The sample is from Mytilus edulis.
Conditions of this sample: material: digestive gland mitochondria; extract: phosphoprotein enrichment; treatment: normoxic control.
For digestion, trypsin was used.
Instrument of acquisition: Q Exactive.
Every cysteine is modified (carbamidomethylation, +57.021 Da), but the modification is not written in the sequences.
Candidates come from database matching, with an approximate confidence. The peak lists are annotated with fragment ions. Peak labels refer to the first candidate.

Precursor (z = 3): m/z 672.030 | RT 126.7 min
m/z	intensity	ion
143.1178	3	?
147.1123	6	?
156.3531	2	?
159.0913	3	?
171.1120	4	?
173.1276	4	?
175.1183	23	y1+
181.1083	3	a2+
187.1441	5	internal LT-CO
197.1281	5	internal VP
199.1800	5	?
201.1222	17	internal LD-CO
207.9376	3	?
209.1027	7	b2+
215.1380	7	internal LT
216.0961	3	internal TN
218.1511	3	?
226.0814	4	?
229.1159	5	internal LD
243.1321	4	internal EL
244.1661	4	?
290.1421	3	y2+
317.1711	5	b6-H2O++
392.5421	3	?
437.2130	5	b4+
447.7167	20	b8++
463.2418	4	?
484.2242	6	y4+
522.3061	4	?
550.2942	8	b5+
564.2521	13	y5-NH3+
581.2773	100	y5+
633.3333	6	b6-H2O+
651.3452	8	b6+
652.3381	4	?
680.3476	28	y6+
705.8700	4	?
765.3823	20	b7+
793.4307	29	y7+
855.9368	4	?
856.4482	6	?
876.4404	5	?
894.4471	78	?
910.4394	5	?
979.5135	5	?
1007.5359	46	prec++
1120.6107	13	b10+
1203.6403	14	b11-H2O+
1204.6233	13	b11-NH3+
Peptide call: HALDLTNELLTLVPGHDR (confidence 0.99)
Molecular formula: C88H144N26O28
Calculated mass: 2013.0643 Da
Bonds covered: 13 of 17
Order not shown by the fragments: H1-A2, L3-D4, G15-H16